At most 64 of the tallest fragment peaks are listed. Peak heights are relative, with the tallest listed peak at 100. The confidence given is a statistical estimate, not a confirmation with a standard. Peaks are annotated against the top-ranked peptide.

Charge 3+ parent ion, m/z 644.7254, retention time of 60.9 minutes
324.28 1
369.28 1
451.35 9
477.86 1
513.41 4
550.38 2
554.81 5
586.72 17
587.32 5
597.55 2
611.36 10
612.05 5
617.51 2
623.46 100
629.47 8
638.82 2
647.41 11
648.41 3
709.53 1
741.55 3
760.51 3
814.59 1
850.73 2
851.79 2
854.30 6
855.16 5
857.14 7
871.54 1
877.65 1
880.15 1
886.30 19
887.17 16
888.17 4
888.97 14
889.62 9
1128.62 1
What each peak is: y1 451.35, b5++ 513.41, b6++ 586.72, y3-H2O 629.47, p-H2O+++ 638.82, y3 647.41, y3 iso1 648.41, b9++ 741.55, y4 760.51
Putative peptide: [TMTpro]-K[TMTpro]GGCAM[Oxidation]LPVK[TMTpro] (almost certain)
Precursor mass error: +1.3 ppm
Matched intensity: 21%
Bonds covered: 4 of 9
Protein match: ALK tyrosine kinase receptor (ALK, Q9UM73)
Protein's organism: Homo sapiens
Neutral mass: 1931.154 Da

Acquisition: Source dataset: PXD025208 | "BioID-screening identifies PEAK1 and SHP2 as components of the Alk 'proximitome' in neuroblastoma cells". The sample under study is from Homo sapiens. The sample: strain: neuroblastoma cell line expressing inducible ALK-BirA*; material: cells; extract: streptavidin pull-down of biotinylated proteins. Peptides were generated by digestion with trypsin. MS2 spectra: CID, acquired on Orbitrap Fusion Lumos. Expect fragment mass errors of up to 0.5 m/z.